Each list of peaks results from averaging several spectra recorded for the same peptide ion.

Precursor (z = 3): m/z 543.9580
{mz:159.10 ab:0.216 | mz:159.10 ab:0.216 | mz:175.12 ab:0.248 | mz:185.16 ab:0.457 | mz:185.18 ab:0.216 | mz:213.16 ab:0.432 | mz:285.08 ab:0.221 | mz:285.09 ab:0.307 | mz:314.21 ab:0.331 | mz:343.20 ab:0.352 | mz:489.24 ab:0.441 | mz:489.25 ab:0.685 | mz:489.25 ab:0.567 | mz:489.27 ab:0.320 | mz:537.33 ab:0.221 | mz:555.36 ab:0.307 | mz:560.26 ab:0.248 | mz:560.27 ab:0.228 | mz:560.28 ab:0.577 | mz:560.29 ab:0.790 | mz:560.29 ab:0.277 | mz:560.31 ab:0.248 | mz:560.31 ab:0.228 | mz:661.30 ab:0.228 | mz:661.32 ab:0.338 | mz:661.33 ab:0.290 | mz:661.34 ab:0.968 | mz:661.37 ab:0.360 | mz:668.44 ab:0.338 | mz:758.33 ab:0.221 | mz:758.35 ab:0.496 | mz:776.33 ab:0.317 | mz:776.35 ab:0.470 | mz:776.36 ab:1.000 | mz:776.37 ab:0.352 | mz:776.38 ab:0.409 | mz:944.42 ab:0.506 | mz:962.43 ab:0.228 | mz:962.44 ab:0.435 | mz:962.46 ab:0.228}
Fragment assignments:
y1 +R: 175.12
y4 +GQE: 489.24
y5 +A: 560.28
y6 +T: 661.33
y7 +D: 776.36
y8 +W: 962.43
b2 +LV: 213.16
b3 +T: 314.21
b5 +LQ: 555.36
b6 +I: 668.44
y7-H2O: 758.33
y8-H2O: 944.42
b5-H2O: 537.33
a2: 185.16
internal TLQ: 343.20
Peptide call: LVTLQIWDTAGQER
Match probability: 99%
Next best: n/a
PTMs: none | Explained intensity: 39%

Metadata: The sample material stems from Zea mays. Peptide fragmentation: CID.